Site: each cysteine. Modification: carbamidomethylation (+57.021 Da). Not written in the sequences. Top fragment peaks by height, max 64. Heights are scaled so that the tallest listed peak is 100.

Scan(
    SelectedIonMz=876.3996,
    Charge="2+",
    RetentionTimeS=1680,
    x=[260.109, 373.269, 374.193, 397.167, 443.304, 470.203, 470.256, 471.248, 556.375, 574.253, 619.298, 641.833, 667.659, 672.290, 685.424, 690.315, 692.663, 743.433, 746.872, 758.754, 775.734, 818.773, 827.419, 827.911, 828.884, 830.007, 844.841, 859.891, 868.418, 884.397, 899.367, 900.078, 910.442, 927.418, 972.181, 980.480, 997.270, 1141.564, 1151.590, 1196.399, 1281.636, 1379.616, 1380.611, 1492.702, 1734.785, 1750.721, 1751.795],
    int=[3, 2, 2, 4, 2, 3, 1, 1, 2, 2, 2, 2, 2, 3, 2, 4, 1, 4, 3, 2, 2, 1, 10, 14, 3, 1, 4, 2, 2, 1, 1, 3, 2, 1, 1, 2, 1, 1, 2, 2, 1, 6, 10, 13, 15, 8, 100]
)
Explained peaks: y4 = 443.304, y5 = 556.375, y6 = 685.424, y12 = 1379.616, y12++ = 690.315, y13 = 1492.702, b2 = 260.109, b10 = 1196.399, y12-H3PO4 = 1281.636, precursor-H3PO4++ = 827.419, precursor = 1751.795, y12 isotope = 1380.611
Best candidate: CVLPEEDS[+79.9663]GELAKPK
Est. probability: 90%
Elemental formula: C71H119N18O29PS; Calculated mass: 1750.7849 Da; Precursor mass error: -0.1 ppm; Share of listed intensity explained: 60%; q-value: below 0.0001; Protein: Serine-threonine kinase receptor-associated protein (STRAP, Q9Y3F4); Position in protein: 305-319; Organism: Homo sapiens

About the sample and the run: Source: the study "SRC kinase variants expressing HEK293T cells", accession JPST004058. The sample material stems from Homo sapiens. Experimental condition: strain: HEK293T; material: cell lysate; extract: TiO2 phosphopeptide enrichment. Proteolysis: trypsin.